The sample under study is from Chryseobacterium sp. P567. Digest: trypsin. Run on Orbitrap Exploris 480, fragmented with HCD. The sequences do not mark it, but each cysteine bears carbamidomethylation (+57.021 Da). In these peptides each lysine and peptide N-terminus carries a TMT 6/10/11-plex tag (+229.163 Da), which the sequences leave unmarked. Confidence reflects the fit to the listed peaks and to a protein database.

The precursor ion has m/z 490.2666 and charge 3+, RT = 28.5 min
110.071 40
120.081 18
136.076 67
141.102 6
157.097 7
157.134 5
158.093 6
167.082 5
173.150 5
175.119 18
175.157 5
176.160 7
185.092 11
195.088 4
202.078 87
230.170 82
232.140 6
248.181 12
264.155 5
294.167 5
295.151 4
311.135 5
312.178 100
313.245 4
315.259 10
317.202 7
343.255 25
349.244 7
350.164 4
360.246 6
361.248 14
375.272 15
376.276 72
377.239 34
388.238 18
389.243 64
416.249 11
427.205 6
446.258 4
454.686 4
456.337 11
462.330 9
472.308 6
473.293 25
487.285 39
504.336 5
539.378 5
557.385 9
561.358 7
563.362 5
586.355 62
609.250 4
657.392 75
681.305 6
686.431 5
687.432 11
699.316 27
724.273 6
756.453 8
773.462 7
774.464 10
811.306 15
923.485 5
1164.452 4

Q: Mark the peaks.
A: y2 = 312.178, cleaved tag = 230.170, b4 = 657.392, b3 = 586.355, Imm-H = 110.071, b2 = 487.285, y7 = 699.316, y1 = 175.119, b1 = 416.249, y7-H2O = 681.305, y1-NH3 = 158.093, y3 = 427.205, y2-H2O = 294.167, y7^2 = 350.164, y2-NH3 = 295.151

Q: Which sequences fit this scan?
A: WAVAIGGGTN(+0.98)HR
Conf.: 99%
Not ruled out: n/a

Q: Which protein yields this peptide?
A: nicotinate-nucleotide diphosphorylase (carboxylating) (nadC, A0A411DR94, Chryseobacterium indologenes), residues 149 to 160; the same sequence is also encoded elsewhere (other genes: 2).

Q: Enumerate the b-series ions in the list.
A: b1, b2, b3 and b4.